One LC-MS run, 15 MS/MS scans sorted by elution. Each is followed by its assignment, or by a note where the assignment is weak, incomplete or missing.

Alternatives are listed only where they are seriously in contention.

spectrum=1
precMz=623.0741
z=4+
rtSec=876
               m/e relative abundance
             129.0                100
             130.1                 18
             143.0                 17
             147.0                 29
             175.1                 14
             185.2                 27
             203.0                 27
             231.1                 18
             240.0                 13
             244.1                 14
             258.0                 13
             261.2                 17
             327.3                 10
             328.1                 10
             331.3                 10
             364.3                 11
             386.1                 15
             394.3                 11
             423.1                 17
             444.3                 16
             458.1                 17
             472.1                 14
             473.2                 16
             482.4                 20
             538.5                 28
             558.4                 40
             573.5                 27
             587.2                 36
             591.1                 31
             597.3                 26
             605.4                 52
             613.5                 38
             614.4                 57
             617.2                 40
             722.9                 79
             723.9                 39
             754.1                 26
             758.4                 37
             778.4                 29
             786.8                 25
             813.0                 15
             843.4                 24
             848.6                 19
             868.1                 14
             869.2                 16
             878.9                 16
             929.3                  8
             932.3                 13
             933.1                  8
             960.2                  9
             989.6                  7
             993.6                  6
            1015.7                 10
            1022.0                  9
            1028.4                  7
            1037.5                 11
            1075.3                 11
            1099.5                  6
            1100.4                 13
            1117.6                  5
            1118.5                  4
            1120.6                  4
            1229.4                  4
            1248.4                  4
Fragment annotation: -
Assignment: not identified

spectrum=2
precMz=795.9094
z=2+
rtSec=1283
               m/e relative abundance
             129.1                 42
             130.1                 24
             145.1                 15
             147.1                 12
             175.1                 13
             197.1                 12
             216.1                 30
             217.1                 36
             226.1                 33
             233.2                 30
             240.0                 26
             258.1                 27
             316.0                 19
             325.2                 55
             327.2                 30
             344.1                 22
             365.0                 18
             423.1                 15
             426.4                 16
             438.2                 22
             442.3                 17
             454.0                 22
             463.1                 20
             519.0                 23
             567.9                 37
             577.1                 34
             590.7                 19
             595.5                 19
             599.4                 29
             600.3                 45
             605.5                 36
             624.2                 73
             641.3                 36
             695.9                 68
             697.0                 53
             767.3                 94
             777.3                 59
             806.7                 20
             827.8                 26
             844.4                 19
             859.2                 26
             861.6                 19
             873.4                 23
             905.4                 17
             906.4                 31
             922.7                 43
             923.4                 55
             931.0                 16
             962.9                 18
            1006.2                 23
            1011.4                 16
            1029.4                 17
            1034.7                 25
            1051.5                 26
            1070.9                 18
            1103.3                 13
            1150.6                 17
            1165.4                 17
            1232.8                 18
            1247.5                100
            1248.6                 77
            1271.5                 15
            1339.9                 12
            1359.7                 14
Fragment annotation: y1 147.1, y5 600.3, y8 923.4, y9 1051.5, y10 1150.6, y11 1247.5, y11^2 624.2, b2 216.1, b3 344.1, y1-H2O 129.1, y7-NH3 777.3, y8-H2O 905.4, y8-NH3 906.4, b4-H2O 423.1, a3 316.0, y11+i 1248.6
Assignment: SQQPVQEPPPQEVK (confident, 99%)
Monoisotopic mass: 1589.8049 Da
Explained intensity: 34%
Cleavages seen: 7 of 13
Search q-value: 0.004

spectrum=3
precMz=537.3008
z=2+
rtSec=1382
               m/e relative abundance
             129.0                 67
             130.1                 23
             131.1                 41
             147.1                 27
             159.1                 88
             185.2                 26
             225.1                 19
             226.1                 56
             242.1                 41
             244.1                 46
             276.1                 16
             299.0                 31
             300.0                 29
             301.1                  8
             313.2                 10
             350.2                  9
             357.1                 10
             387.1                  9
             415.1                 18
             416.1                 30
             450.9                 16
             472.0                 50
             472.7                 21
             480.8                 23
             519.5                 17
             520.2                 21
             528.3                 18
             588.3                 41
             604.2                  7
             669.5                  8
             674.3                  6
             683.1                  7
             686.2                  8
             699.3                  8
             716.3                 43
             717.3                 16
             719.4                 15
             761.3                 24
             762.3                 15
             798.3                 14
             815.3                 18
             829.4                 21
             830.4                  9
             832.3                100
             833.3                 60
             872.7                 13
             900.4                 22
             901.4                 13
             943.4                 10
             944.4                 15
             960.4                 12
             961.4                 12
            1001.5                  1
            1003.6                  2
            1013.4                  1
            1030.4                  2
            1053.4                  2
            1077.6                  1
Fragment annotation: y2 276.1, y6 761.3, y7 832.3, y8 960.4, y8^2 480.8, b2 242.1, b3 313.2, b6 669.5, b7 798.3, y3-H2O 387.1, y7-NH3 815.3, y8-NH3 943.4, b2-NH3 225.1, precursor-H2O^2 528.3, y6+i 762.3, y7+i 833.3
Assignment: IKAIENETR (probable, 85%); alternatively other (unlikely, 15%)
Monoisotopic mass: 1072.5877 Da
Explained intensity: 31%
Cleavages seen: 5 of 8
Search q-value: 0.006

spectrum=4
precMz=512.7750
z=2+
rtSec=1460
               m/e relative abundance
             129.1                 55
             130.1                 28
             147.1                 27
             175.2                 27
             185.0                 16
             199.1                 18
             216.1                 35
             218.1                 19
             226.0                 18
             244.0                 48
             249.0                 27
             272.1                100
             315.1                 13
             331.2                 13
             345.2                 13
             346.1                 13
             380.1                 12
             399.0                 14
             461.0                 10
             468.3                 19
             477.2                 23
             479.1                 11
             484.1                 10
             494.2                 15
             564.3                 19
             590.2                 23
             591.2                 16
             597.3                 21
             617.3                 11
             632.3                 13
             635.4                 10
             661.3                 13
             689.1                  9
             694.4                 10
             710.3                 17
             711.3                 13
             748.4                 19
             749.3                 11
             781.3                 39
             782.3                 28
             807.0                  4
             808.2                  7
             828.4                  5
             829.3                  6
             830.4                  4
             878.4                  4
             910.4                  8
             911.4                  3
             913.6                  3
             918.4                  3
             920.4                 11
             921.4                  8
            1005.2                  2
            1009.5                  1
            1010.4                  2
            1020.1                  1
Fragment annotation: -
Assignment: no peptide assigned

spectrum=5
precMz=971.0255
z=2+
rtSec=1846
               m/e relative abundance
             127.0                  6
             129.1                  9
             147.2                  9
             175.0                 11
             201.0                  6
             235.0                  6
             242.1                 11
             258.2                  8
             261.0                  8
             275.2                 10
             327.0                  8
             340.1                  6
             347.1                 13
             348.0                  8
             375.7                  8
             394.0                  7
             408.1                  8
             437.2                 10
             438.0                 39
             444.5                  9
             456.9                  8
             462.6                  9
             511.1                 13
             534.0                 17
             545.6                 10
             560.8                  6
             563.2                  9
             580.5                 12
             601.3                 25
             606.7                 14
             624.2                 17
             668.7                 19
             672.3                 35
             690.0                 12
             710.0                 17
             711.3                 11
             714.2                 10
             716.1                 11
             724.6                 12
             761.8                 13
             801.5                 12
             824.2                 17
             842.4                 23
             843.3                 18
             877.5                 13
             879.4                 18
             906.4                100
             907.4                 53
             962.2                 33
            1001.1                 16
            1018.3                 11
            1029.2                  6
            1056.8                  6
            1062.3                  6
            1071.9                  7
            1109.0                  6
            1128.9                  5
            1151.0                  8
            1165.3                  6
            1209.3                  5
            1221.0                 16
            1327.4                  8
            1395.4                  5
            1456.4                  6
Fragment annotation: -
Assignment: no peptide assigned

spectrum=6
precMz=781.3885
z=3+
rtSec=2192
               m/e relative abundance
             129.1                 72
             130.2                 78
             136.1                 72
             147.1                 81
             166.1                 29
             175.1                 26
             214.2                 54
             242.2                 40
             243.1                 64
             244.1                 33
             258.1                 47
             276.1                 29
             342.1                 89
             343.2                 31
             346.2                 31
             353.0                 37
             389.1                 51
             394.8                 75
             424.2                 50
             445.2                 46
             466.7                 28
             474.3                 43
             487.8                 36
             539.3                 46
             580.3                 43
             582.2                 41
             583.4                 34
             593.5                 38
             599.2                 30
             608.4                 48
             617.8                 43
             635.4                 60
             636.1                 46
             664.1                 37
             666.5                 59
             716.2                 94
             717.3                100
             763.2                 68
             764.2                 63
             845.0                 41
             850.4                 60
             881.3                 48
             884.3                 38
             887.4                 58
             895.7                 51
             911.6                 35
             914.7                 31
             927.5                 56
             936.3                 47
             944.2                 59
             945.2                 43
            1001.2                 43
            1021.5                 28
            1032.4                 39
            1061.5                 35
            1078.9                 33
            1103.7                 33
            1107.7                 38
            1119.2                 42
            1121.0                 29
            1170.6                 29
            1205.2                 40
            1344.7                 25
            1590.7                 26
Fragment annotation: y1 147.1, y4 445.2, y5 582.2, y8 887.4, y11^2 580.3, y16^2 845.0, y19^2 1001.2, b2 214.2, b3 342.1, b17^2 881.3, y1-H2O 129.1
Assignment: VNQIQAVNSNDQSGTGFHGLQK (probable, 90%)
Monoisotopic mass: 2341.1411 Da
Explained intensity: 21%
Cleavages seen: 8 of 21
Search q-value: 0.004

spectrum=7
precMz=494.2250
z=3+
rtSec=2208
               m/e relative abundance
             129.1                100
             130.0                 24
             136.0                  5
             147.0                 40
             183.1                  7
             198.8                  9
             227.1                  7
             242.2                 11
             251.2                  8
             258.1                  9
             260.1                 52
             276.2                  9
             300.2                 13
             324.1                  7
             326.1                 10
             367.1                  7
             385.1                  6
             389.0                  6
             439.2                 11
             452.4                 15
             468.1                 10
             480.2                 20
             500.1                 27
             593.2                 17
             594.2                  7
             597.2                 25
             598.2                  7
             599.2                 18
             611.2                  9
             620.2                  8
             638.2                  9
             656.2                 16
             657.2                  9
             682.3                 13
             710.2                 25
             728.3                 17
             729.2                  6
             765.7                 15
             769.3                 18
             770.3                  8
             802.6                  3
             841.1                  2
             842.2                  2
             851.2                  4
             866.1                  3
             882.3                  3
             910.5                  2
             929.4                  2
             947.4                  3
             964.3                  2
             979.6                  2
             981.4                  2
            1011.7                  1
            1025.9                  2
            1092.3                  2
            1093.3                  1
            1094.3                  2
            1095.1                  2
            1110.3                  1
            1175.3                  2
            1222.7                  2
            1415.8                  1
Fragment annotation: -
Assignment: unknown

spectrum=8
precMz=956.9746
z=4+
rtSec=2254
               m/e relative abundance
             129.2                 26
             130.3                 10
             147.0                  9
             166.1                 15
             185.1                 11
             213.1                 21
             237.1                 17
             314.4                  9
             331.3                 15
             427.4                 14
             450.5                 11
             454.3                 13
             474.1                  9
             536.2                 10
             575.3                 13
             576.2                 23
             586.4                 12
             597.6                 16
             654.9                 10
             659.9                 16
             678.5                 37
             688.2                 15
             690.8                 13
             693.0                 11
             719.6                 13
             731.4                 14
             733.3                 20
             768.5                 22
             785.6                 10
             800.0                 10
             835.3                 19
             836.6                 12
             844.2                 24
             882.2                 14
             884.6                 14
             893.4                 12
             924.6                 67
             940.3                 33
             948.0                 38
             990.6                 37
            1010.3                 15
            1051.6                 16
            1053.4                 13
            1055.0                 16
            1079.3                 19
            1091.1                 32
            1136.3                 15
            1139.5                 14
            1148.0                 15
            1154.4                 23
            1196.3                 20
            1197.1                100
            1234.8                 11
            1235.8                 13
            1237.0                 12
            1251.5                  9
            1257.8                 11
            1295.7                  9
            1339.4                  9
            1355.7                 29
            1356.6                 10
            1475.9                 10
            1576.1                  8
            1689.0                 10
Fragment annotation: y1 147.0, y4^2 237.1, y6 688.2, y12 1355.7, y12^2 678.5, y25^3 940.3, y29^3 1091.1, b2 213.1, b4 427.4, b11 1234.8, b18^2 990.6, b19^2 1055.0, b22^2 1235.8, y10-H2O 1139.5, b7-H2O 731.4, a2 185.1, y12+i 1356.6
Assignment: LVLTKPPKEVETNGTDQEEMTEPTEQPDSKTPQK (probable, 90%)
Monoisotopic mass: 3823.8673 Da
Explained intensity: 29%
Cleavages seen: 11 of 33
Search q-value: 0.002

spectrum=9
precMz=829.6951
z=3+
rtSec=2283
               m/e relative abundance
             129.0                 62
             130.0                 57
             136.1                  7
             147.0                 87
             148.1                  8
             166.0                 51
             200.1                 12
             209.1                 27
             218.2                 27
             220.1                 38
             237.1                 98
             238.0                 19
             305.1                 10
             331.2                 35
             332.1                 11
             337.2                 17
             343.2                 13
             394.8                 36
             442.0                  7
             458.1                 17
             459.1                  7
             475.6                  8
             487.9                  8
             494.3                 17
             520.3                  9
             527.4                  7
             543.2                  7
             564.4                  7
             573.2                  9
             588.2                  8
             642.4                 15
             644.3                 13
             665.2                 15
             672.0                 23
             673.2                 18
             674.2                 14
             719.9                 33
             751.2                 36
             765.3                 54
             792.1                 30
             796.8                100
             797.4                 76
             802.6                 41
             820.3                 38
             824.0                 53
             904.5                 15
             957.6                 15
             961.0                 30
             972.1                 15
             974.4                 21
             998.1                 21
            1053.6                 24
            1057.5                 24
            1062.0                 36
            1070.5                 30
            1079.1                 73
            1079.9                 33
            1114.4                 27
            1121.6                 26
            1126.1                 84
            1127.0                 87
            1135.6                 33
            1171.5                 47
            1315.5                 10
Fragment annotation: y1 147.0, y2 218.2, b6 665.2, b8^2 475.6, b9 1053.6, b9^2 527.4, b21^2 1171.5, y1-H2O 129.0, y2-H2O 200.1, y10 or b20^2 1135.6, precursor-H2O^3 824.0
Assignment: MSCLMVERCGEISFDNPDQNAK (likely, 65%); alternatively other (unlikely, 35%)

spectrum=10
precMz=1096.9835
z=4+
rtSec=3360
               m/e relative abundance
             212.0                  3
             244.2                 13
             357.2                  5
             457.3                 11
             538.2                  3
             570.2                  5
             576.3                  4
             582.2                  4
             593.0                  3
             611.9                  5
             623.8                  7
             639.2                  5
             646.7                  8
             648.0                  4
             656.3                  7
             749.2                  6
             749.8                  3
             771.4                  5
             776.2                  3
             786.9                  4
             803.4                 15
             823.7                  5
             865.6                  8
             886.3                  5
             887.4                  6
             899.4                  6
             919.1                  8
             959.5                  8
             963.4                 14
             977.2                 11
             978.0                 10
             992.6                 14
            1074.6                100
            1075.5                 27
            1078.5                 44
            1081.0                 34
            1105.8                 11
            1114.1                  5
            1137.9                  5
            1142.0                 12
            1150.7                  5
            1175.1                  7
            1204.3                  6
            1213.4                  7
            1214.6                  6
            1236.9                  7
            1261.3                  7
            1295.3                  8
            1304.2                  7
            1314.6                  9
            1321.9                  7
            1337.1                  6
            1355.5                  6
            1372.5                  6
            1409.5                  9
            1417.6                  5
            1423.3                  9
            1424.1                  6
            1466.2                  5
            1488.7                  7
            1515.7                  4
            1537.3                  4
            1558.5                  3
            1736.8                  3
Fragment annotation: -
Assignment: not identified

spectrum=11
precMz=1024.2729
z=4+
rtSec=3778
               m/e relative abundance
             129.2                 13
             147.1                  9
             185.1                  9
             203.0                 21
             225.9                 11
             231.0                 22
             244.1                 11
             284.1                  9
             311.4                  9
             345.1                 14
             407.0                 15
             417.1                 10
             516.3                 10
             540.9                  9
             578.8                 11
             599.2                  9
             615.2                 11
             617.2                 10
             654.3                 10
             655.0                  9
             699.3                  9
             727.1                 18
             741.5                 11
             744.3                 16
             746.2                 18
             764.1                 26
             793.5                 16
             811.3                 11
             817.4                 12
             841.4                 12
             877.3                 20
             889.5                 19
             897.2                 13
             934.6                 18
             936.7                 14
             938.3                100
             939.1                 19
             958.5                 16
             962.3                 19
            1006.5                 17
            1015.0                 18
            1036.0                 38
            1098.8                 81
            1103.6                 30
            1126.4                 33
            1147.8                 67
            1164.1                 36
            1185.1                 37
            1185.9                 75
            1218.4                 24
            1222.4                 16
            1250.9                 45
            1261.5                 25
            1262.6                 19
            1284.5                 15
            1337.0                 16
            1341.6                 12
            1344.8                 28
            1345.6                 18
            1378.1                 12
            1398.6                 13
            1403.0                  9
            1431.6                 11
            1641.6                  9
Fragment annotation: -
Assignment: no confident match

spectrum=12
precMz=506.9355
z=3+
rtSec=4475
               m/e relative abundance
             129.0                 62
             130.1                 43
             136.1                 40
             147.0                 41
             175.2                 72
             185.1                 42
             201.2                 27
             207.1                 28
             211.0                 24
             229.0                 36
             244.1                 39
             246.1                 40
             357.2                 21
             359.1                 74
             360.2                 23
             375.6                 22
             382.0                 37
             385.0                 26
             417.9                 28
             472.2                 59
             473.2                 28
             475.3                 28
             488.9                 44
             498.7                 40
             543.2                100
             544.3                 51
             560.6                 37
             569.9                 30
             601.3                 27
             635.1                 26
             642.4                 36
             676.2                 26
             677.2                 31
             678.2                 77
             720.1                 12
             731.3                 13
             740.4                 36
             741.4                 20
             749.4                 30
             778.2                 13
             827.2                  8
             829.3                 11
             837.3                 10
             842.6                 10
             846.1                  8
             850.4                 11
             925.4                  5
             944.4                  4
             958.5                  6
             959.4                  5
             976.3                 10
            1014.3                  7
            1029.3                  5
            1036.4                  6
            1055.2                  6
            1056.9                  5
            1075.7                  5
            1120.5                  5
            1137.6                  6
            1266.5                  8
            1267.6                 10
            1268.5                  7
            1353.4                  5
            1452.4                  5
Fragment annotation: y1 147.0, y4 360.2, y7 749.4, y7^2 375.6, y9^2 488.9, b3 359.1, b4 472.2, b5 543.2, y1-H2O 129.0
Assignment: TEQLALNFQNGVGK (possible, 40%); alternatively QEVDAPQTKIYAR (unlikely, 20%); alternatively other (possible, 40%)

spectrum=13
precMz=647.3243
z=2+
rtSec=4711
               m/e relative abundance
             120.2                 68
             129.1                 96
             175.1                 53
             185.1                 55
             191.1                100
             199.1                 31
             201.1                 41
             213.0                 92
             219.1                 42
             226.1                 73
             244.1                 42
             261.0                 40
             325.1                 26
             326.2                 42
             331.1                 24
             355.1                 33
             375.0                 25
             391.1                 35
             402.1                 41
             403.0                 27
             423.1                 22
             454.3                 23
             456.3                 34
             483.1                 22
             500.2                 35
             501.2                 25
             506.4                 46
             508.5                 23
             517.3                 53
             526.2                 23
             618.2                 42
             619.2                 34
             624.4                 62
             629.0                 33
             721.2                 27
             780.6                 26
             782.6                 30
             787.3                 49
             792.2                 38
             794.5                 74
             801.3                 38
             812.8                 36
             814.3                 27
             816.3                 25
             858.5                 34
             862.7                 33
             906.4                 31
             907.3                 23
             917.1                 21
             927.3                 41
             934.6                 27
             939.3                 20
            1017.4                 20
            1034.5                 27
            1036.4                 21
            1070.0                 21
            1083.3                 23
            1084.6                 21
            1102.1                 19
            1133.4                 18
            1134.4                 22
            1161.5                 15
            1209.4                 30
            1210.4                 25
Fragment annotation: -
Assignment: unknown

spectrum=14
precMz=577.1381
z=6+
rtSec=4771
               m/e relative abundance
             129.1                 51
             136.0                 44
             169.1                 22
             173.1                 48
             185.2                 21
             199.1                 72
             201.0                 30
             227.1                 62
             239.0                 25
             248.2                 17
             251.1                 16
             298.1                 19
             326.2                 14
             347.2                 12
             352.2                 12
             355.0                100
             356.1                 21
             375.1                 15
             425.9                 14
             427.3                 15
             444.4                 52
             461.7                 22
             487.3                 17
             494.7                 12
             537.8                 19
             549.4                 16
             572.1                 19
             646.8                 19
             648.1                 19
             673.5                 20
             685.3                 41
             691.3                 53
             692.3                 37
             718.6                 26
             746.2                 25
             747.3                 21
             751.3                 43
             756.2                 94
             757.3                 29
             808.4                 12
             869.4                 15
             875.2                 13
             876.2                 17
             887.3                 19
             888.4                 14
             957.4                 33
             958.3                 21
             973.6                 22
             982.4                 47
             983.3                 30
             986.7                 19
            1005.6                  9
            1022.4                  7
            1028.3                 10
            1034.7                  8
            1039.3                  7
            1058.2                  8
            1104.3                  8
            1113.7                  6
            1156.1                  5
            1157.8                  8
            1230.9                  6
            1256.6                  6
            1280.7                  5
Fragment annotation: -
Assignment: none found

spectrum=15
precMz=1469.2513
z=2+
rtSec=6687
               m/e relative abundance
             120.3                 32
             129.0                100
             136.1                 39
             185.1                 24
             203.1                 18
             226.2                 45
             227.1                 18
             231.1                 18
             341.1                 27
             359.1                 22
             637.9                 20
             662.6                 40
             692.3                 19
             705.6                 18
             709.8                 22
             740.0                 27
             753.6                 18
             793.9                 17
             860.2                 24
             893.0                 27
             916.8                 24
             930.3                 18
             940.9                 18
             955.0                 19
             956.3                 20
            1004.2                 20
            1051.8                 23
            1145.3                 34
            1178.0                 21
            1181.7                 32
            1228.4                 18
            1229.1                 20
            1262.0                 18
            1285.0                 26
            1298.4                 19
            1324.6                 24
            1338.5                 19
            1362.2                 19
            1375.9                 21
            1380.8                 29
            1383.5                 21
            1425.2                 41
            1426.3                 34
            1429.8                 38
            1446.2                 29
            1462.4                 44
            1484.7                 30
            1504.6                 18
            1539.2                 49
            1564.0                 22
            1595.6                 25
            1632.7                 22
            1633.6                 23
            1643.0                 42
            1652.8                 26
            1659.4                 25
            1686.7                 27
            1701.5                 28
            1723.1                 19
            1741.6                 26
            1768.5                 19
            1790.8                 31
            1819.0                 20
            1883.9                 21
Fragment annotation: -
Assignment: unidentified

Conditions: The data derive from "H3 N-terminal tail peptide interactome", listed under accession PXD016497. Derived from Xenopus laevis. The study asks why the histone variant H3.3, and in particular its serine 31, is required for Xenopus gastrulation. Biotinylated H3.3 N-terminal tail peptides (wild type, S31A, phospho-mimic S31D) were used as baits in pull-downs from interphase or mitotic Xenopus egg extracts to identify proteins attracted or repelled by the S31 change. The sample: material: egg extract; extract: biotinylated H3.3 N-terminal tail peptide pull-down, streptavidin beads. Protein cleavage by trypsin. Instrument used: Orbitrap Fusion. Fragmentation used: HCD. MS2 resolution: low (0.5 m/z tolerance).